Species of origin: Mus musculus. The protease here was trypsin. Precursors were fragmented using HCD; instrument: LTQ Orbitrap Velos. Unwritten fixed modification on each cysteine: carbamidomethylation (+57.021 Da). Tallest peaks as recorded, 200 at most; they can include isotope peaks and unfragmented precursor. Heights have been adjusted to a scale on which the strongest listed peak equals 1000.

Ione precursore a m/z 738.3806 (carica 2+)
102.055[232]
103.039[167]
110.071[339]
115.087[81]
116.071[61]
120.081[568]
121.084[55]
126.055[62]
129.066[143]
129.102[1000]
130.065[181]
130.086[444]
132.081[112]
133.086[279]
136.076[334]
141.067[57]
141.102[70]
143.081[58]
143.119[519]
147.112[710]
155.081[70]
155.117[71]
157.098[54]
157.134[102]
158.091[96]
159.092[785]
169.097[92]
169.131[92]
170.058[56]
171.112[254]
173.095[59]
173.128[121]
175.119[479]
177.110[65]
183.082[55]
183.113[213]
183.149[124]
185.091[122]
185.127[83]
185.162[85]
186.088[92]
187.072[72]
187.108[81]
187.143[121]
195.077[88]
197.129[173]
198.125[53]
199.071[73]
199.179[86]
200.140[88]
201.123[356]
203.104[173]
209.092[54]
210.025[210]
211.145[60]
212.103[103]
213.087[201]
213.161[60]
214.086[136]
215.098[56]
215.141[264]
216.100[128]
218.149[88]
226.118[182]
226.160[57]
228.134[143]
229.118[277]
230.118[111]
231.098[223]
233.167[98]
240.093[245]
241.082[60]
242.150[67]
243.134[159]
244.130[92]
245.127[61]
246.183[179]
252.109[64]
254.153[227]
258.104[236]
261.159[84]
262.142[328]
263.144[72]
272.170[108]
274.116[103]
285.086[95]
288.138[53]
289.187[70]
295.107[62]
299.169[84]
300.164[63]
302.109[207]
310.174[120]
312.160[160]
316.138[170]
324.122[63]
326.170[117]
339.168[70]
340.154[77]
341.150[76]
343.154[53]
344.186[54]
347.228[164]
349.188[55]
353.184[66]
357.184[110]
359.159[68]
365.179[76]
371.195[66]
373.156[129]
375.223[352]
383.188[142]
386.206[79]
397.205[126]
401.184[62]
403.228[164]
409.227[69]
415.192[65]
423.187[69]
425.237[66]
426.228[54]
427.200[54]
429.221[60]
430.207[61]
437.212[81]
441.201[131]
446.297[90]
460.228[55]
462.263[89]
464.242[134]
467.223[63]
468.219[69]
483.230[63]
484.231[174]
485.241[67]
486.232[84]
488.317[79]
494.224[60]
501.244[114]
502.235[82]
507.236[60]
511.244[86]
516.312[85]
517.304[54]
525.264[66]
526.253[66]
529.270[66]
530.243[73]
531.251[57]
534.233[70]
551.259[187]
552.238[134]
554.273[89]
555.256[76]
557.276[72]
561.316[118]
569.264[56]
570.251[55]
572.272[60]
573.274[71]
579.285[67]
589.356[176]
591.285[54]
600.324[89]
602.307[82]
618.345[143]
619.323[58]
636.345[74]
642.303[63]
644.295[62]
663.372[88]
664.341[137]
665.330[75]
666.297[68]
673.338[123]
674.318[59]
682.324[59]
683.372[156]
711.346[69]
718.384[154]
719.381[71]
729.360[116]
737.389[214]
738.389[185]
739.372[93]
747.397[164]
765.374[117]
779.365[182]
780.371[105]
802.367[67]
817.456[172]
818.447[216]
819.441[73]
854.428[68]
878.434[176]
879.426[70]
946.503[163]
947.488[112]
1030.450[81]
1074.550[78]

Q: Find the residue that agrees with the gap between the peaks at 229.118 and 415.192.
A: The residue mass of tryptophan (W) is 186.079, which matches the gap of 186.074.

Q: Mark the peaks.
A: y1-H2O = 129.102, y1-NH3 = 130.086, y1 = 147.112, imm W = 159.092, a2 = 201.123, b2 = 229.118, y2 = 246.183, y3 = 347.228, b6++ = 365.179, b3 = 415.192, y4 = 446.297, y5 = 561.316, b11++ = 665.330, y11-NH3++ = 673.338, b6-H2O = 711.346, b6 = 729.360, y6 = 747.397, y7 = 818.447, b8 = 1030.450

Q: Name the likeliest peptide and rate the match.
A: LDWDKAWDVTVK
P(correct): 0.99

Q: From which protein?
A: Glycogen phosphorylase, muscle form (Pygm, Q9WUB3), residues 360 to 371.

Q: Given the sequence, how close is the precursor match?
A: Using the theoretical m/z of 738.3801, one obtains an error of +0.7 ppm.

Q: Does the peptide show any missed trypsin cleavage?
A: Total missed: 1 (after K5).

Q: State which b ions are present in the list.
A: b2, b3, b6, b8 and b11.